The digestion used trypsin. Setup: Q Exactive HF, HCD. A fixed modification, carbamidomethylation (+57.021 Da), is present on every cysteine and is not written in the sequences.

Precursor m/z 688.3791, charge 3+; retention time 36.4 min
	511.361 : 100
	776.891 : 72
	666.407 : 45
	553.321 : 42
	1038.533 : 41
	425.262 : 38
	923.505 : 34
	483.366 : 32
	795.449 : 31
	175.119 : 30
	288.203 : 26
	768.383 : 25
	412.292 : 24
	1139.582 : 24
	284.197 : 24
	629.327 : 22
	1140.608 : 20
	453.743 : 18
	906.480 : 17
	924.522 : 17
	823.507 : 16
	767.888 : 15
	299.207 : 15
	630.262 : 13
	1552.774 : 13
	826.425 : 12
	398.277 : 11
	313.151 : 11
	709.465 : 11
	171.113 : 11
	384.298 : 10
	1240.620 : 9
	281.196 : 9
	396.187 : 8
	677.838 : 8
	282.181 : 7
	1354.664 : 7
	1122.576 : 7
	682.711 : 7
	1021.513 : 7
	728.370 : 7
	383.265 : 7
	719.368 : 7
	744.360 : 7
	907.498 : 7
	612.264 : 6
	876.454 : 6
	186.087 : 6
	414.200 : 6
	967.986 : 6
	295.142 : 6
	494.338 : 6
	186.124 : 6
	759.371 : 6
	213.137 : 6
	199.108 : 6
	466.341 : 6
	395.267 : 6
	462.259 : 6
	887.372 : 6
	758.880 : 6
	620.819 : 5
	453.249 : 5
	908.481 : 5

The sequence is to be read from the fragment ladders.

Precursor record: m/z 688.3791 | charge 3+ | neutral mass 2062.115 Da.

From the C-terminus, the y series, with water plus one proton (19.018) as its origin:
y1 175.119: +156.101 = R
y2 288.203: +113.084 = L/I
y3 425.262: +137.059 = H
y4 553.321: +128.059 = Q
y5 666.407: +113.086 = L/I
y6 795.449: +129.042 = E
y7 923.505: +128.056 = Q
y8 1038.533: +115.028 = D
y9 1139.582: +101.049 = T
y10 1240.620: +101.038 = T
y11 1354.664: +114.044 = N
y13 1552.774: +198.110 = a mass that would fit P + T
End of the y ladder to MH+: 510.35 = an unresolved gap

From the N-terminus, the b series, with one proton (1.007) as its origin:
b2 186.124: +185.117 = a mass that would fit G + K
b3 299.207: +113.083 = L/I
b4 412.292: +113.085 = L/I
b5 511.361: +99.069 = V
b7 709.465: +198.104 = a mass that would fit P + T
b8 823.507: +114.042 = N

These steps get as far as [185.117]LLV[198.104]NTTDQELQHLR, leaving the gaps open. Each L may be isoleucine.

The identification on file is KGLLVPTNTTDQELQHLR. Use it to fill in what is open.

The gap of 185.117 is KG, calculated 185.116.
The gap of 198.104 is PT, calculated 198.100.
The peptide's calculated mass is 2062.117 Da.

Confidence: 99%
Annotated peaks: 171.11 = int. GL, 175.12 = y1, 186.12 = b2, 199.11 = int. PT, 213.14 = y3^2, 281.20 = b3-H2O, 282.18 = b3-NH3, 284.20 = int. GLL, 288.20 = y2, 295.14 = int. PTN-H2O, 299.21 = b3, 313.15 = int. PTN, 383.27 = int. GLLV, 384.30 = a4, 395.27 = b4-NH3, 412.29 = b4, 414.20 = int. PTNT, 425.26 = y3, 453.25 = y7-H2O^2, 453.74 = y7-NH3^2, 462.26 = y7^2, 483.37 = a5, 494.34 = b5-NH3, 511.36 = b5, 553.32 = y4, 620.82 = y10^2, 666.41 = y5, 677.84 = y11^2, 682.71 = precursor-NH3^3, 709.47 = b7, 728.37 = y12^2, 767.89 = y13-H2O^2, 768.38 = y13-NH3^2, 776.89 = y13^2, 795.45 = y6, 823.51 = b8, 826.43 = y14^2, 906.48 = y7-NH3, 923.51 = y7, 1021.51 = y8-NH3, 1038.53 = y8, 1139.58 = y9, 1240.62 = y10, 1354.66 = y11, 1552.77 = y13